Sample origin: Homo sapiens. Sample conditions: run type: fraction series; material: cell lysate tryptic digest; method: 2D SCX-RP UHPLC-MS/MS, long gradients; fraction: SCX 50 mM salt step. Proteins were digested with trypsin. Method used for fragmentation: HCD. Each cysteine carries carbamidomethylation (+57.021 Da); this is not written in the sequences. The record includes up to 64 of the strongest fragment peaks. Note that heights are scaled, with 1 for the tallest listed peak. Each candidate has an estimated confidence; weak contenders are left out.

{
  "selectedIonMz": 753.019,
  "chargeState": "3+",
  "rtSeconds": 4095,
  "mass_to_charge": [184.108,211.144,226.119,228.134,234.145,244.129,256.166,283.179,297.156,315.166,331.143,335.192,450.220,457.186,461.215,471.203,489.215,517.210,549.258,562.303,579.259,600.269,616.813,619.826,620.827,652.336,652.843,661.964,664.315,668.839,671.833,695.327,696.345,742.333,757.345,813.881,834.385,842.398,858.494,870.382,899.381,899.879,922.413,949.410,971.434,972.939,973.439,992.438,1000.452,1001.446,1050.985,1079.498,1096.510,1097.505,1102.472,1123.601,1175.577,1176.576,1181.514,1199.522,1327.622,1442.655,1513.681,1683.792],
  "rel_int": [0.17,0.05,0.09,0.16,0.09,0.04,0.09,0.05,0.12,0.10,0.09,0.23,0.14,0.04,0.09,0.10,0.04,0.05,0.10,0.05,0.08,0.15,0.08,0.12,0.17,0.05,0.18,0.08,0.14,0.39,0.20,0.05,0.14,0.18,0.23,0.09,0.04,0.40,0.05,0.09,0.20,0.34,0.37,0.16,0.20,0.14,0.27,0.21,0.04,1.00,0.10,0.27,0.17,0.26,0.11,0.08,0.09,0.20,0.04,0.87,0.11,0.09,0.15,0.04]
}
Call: VGVGTCGIADKPMTQYQ[+0.9840]DTSK
Confidence: 99%
Calculated mass: 2256.0402 Da; Matched intensity: 59%; Cleavages seen: 19 of 20; Protein: Survival of motor neuron-related-splicing factor 30 (SMNDC1, O75940); Protein's organism: Homo sapiens
Assignments:
234.145  y2 +SK
335.192  y3 +T
450.220  y4 +D
579.259  y5 +Q[+0.9840]
742.333  y6 +Y
870.382  y7 +Q
971.434  y8 +T
1102.472  y9 +M
1199.522  y10 +P
600.269  y10^2
1327.622  y11 +K
664.315  y11^2
1442.655  y12 +D
1513.681  y13 +A
757.345  y13^2
813.881  y14^2 +I
1683.792  y15 +G
842.398  y15^2
922.413  y16^2 +C
972.939  y17^2 +T
1001.446  y18^2 +G
1050.985  y19^2 +V
1079.498  y20^2 +G
256.166  b3 +VGV
1181.514  y10-H2O
992.438  y18-H2O^2
244.129  DK internal
315.166  ADK internal
331.143  CGI internal
973.439  y17^2 isotope